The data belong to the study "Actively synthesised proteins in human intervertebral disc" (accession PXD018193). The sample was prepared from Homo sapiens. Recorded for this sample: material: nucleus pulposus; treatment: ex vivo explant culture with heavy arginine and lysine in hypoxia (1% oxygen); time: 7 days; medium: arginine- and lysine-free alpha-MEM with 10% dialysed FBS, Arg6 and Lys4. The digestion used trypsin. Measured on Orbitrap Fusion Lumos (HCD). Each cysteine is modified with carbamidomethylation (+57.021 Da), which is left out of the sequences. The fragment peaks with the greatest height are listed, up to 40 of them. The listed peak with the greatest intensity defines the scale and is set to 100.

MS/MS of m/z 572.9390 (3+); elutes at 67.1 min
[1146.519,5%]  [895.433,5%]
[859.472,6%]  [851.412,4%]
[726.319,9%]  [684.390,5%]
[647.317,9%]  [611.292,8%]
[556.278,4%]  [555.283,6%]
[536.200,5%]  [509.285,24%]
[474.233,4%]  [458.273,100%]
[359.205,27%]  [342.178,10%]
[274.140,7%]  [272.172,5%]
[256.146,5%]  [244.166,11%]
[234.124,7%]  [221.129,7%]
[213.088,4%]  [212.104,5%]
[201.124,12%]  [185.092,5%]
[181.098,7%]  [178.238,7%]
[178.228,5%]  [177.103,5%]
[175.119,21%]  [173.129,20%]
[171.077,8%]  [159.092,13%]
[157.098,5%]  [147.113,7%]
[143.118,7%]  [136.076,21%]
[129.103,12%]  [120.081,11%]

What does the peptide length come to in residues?
Residue count: 15.

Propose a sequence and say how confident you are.
SLSPWGYSIN[Deamidated]HDPSR (confidence 0.99)

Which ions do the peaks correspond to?
Y immonium (136.076), W immonium (159.092), a2 (173.129), y1 (175.119), b2 (201.124), y3-17 (342.178), y3 (359.205), y4 (474.233), y5 (611.292), y6 (726.319), y10 (1146.519)

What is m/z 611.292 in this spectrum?
The peak at m/z 611.292 comes from y5, that is, the last 5 residues (HDPSR), charge 1+.

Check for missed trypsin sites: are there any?
Zero missed sites.

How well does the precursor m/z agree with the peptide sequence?
The theoretical value, m/z 572.9374, yields a relative error of +2.8 ppm.

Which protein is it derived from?
Interleukin-17B (IL17B, Q9UHF5), residues 97 to 111.